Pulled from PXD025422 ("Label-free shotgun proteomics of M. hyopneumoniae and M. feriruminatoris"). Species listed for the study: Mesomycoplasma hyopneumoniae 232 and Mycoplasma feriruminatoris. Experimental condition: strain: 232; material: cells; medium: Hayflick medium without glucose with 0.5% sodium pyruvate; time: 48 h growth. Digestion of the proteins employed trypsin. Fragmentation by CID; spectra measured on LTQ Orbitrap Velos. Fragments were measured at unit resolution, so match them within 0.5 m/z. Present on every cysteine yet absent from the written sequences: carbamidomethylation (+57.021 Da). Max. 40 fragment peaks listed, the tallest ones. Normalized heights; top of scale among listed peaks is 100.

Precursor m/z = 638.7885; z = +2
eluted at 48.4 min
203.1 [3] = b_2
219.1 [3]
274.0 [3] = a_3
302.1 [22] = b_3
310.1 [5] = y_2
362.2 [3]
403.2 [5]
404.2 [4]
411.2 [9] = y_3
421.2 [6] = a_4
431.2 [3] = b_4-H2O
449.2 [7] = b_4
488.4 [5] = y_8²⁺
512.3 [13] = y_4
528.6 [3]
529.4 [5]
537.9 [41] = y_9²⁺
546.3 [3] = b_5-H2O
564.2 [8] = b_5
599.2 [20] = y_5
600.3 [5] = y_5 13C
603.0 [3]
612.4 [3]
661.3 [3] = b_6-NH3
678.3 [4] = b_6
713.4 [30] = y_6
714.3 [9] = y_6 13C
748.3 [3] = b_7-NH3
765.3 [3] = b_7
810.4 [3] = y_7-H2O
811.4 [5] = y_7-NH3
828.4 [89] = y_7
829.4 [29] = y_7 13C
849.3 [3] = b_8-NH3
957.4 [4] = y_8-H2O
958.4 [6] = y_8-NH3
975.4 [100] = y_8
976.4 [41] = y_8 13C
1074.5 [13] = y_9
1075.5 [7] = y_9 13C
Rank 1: SDVFDNSTTYK
Estimated probability: 99%
Formula: C55H81N13O22
Calculated mass: 1275.5619 Da
Source protein: P146 adhesin like-protein, p97 paralog (p146, Q5ZZM3)
Protein positions: 57-67
Measured neutral mass: 1275.562 Da
Residues the ladder does not order: S1-D2, Y10-K11